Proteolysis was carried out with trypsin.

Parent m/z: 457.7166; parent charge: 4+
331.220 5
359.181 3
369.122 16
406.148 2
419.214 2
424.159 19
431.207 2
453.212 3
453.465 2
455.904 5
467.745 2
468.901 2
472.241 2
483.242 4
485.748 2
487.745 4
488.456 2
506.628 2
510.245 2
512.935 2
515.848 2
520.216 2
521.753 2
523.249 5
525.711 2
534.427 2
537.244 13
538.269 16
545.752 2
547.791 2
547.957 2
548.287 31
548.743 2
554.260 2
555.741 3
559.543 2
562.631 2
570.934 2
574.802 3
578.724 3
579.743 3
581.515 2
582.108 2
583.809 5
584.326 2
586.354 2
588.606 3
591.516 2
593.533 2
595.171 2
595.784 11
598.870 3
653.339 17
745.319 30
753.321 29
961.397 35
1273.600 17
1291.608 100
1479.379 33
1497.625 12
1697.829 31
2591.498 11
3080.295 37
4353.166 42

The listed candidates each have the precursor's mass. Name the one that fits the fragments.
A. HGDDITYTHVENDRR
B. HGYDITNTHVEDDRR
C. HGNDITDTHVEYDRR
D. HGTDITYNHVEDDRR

HGNDITDTHVEYDRR, option C.

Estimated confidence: near certain, 99%
Fragment annotation:
  331.220 y2
  359.181 y8^3
  406.148 b4-H2O
  419.214 y6^2
  424.159 b4
  431.207 y10^3
  453.212 prec-H2O^4
  453.465 prec-H2O^4 isotope
  468.901 y11^3
  487.745 y7^2
  520.216 b5-NH3
  537.244 b5
  538.269 y8^2
  545.752 b10^2
  595.784 y9^2
  753.321 b7
  1273.600 y10-H2O
  1291.608 y10
  1497.625 b13